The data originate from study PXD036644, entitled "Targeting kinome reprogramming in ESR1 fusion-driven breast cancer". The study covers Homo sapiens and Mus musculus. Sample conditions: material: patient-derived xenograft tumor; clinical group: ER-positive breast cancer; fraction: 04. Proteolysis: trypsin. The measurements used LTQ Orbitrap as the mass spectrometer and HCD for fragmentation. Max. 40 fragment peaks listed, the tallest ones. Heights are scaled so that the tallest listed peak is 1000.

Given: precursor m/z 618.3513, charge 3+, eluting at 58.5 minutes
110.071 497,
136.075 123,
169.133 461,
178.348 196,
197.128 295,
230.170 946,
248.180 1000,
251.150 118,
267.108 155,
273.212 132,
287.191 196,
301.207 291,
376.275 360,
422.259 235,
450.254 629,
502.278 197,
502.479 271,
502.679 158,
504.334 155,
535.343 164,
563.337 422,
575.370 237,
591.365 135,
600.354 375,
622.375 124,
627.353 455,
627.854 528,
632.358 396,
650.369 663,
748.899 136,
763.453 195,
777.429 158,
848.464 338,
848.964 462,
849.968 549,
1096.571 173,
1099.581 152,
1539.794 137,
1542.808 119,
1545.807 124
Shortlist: no confident match
Precursor neutral mass: 1852.032 Da